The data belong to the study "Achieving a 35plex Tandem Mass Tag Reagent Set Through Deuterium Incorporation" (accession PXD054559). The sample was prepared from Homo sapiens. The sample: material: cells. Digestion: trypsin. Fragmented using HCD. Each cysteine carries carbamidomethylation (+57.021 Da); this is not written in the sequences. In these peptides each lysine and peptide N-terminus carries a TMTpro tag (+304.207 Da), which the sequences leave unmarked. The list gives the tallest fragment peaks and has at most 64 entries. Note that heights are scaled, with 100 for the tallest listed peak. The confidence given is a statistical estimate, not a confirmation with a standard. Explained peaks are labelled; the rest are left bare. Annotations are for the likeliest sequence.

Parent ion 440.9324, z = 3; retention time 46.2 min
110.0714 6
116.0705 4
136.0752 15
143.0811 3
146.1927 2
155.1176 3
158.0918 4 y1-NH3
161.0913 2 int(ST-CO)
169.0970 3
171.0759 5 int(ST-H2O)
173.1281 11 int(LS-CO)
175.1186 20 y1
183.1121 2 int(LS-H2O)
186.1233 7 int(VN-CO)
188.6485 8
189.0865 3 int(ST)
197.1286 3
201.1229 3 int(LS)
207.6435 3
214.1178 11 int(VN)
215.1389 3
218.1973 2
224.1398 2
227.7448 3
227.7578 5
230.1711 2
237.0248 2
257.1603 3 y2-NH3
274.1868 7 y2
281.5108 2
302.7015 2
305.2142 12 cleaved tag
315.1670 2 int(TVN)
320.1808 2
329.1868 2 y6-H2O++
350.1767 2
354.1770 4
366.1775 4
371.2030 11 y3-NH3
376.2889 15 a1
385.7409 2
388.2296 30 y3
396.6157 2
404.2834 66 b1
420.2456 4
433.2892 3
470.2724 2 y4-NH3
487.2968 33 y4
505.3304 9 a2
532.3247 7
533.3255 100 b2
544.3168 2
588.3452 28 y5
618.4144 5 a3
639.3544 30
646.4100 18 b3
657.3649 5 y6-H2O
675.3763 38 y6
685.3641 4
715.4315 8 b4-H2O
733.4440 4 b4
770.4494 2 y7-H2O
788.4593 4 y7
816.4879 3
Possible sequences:
#1 VELSTVNVR (almost certain, 99%)
PTMs: only the fixed ones
Molecular formula: C51[13C]7H102N14[15N]2O18
Theoretical neutral mass: 1319.7734 Da
Error: +1.5 ppm
Matched intensity: 77%
Bonds covered: 8 of 8
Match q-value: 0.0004
From protein: Small ribosomal subunit protein mS31 (MRPS31, Q92665)
Protein positions: 108-116
Observed mass: 1319.775 Da